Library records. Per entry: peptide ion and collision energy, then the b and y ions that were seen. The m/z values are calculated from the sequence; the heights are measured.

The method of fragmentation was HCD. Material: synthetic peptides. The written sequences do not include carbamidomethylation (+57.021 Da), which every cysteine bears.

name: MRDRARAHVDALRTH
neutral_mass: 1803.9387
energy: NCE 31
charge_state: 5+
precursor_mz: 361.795
mz: [156.077,257.124,262.810,263.658,280.142,286.489,288.149,299.177,316.839,332.175,340.518,356.690,365.198,393.711,403.176,403.540,406.225,413.226,416.230,427.219,429.230,464.914,474.754,497.759,510.273,526.310,547.293,597.347,604.807,640.325,712.374,811.442]
h: [460,101,62,71,56,14,30,294,49,171,17,187,64,38,99,999,299,295,32,210,37,25,38,75,19,146,29,109,24,22,138,18]
label: ["y1","y2","b6(3+)","y4(2+)","b4(2+)","b7(3+)","b2","y5(2+)","y8(3+)","b8(3+)","y9(3+)","y6(2+)","b9(3+)","b6(2+)","b3","b10(3+)","y7(2+)","y3","y11(3+)","b11(3+)","b7(2+)","b12(3+)","y8(2+)","b8(2+)","y9(2+)","y4","b9(2+)","y5","b10(2+)","b11(2+)","y6","y7"]

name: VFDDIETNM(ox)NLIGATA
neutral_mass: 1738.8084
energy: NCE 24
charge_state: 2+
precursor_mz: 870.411
mz: [191.103,247.144,262.140,319.161,362.171,432.245,477.198,545.329,590.282,659.372,719.325,806.408,820.372,920.451,934.415,1021.498,1081.451,1150.541,1195.494,1308.578,1421.662,1478.683,1549.720]
h: [999,176,91,185,129,233,368,46,385,27,341,64,104,75,60,78,101,51,299,623,221,55,107]
label: ["y2","b2","y3","y4","b3","y5","b4","y6","b5","y7","b6","y8","b7","y9","b8","y10","b9","y11","b10","b11","b12","b13","b14"]

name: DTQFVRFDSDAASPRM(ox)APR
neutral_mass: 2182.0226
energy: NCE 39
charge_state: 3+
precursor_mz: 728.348
mz: [175.119,217.082,272.172,343.209,345.140,372.203,486.756,492.209,587.785,591.277,847.400,894.447,1009.474,1096.506,1211.533,1282.570]
h: [999,299,674,287,307,49,105,225,102,78,72,122,343,176,582,89]
label: ["y1","b2","y2","y3","b3","y6(2+)","y9(2+)","b4","y11(2+)","b5","b15(2+)","b7","b8","b9","b10","b11"]